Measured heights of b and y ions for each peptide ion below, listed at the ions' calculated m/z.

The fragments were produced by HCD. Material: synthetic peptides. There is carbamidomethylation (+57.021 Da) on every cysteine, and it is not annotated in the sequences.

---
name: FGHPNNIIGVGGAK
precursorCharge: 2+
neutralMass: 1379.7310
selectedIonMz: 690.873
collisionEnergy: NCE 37
peakList:
  147.113: 28  # y1
  205.097: 1  # b2
  218.150: 13  # y2
  275.171: 15  # y3
  332.193: 56  # y4
  342.156: 100  # b3
  390.693: 3  # b7^2+
  431.261: 16  # y5
  488.283: 79  # y6
  520.298: 7  # y11^2+
  553.252: 1  # b5
  588.828: 5  # y12^2+
  601.367: 45  # y7
  667.295: 14  # b6
  714.451: 10  # y8
  780.379: 16  # b7
  828.494: 15  # y9
  893.463: 8  # b8
  942.537: 18  # y10
  950.484: 13  # b9
  1039.589: 71  # y11
  1049.553: 4  # b10
  1163.596: 3  # b12

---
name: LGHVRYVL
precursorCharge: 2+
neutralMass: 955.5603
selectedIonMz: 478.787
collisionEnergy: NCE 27
peakList:
  132.102: 10  # y1
  171.113: 4  # b2
  231.170: 3  # y2
  282.174: 6  # b5^2+
  308.172: 20  # b3
  363.706: 28  # b6^2+
  393.735: 100  # y6^2+
  394.234: 36  # y3
  407.240: 3  # b4
  413.240: 48  # b7^2+
  422.245: 58  # y7^2+
  550.335: 18  # y4
  563.341: 6  # b5
  649.403: 39  # y5
  726.405: 11  # b6
  786.462: 11  # y6
  825.473: 12  # b7
  843.484: 18  # y7

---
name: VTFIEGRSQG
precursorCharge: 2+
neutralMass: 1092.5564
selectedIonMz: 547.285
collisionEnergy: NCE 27
peakList:
  201.123: 39  # b2
  291.130: 2  # y3
  348.192: 14  # b3
  373.693: 6  # y7^2+
  447.231: 25  # y4
  461.276: 6  # b4
  497.751: 7  # y9^2+
  504.252: 49  # y5
  509.769: 1  # b9^2+
  590.318: 2  # b5
  633.295: 100  # y6
  746.379: 54  # y7
  803.441: 2  # b7
  890.473: 1  # b8
  893.448: 59  # y8
  994.495: 11  # y9

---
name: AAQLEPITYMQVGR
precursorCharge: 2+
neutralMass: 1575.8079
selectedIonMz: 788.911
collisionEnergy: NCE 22
peakList:
  232.140: 5  # y2
  271.140: 20  # b3
  384.224: 15  # b4
  459.267: 3  # y4
  513.267: 47  # b5
  532.781: 5  # y9^2+
  590.308: 7  # y5
  717.874: 5  # y12^2+
  753.371: 7  # y6
  854.419: 5  # y7
  1064.556: 100  # y9
  1193.598: 15  # y10
  1306.682: 7  # y11

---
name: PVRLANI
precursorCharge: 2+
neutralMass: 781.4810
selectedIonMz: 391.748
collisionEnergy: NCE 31
peakList:
  132.102: 26  # y1
  197.128: 5  # b2
  233.660: 6  # b4^2+
  246.145: 6  # y2
  269.179: 21  # b5^2+
  326.200: 15  # b6^2+
  353.230: 27  # b3
  466.314: 10  # b4
  537.351: 47  # b5
  586.367: 25  # y5
  651.394: 100  # b6
  685.436: 41  # y6

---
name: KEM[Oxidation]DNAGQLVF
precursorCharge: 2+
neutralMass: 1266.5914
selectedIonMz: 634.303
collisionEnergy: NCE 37
peakList:
  166.086: 21  # y1
  265.155: 15  # y2
  317.629: 8  # b5^2+
  353.147: 20  # b6^2+
  381.658: 15  # b7^2+
  405.180: 10  # b3
  445.687: 3  # b8^2+
  502.229: 5  # b9^2+
  520.207: 7  # b4
  634.250: 21  # b5
  634.356: 2  # y6
  705.287: 27  # b6
  762.309: 29  # b7
  890.367: 100  # b8
  1003.451: 28  # b9

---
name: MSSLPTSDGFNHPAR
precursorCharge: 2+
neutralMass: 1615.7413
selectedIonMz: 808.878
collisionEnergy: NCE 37
peakList:
  175.119: 12  # y1
  219.080: 13  # b2
  306.112: 16  # b3
  343.209: 30  # y3
  480.268: 10  # y4
  551.257: 8  # y10^2+
  599.784: 8  # y11^2+
  798.401: 54  # y7
  913.427: 9  # y8
  1000.460: 29  # y9
  1101.507: 17  # y10
  1198.560: 100  # y11

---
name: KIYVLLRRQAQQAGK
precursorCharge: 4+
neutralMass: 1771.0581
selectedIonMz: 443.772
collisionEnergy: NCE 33
peakList:
  147.113: 12  # y1
  204.134: 12  # y2
  242.186: 2  # b2
  275.171: 5  # y3
  423.590: 1  # y11^3+
  456.613: 5  # y12^3+
  457.286: 4  # b11^3+
  499.972: 3  # b12^3+
  504.318: 1  # b4
  510.967: 93  # y13^3+
  523.651: 1  # b13^3+
  542.658: 4  # b14^3+
  548.662: 100  # y14^3+
  578.339: 1  # y10^2+
  634.881: 6  # y11^2+
  684.415: 16  # y12^2+
  765.947: 14  # y13^2+